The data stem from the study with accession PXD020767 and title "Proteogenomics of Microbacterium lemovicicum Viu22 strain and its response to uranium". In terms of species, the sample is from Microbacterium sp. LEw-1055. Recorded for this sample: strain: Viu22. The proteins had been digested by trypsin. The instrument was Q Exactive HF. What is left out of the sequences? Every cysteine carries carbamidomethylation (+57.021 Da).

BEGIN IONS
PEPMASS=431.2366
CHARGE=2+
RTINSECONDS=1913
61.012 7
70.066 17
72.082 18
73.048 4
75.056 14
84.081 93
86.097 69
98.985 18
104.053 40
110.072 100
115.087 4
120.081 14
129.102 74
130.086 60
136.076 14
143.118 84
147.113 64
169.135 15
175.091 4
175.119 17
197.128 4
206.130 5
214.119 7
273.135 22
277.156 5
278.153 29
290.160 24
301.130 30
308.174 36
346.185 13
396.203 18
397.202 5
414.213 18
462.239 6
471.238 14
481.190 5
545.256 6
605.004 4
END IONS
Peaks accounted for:
147.113 y1 +K
278.153 y2 +M
346.185 y5(2+) +HYL
308.174 b3 +GIH
471.238 b4 +Y
129.102 y1-H2O
130.086 y1-NH3
290.160 b3-H2O
143.118 a2
273.135 internal-HY-CO
277.156 internal-YL
301.130 internal-HY
414.213 internal-IHY
545.256 internal-HYLM
84.081 imm(K-NH3)
86.097 imm(L/I)
104.053 imm(M)
110.072 imm(H)
136.076 imm(Y)
Peptide: GIHYLMK
Match confidence: 95%
Close rivals: none found
PTMs: none
Formula: C40H64N10O9S
Precursor error: +0.9 ppm
Bonds covered: 5 of 6
Observed mass: 860.459 Da
Order not shown by the fragments: G1-I2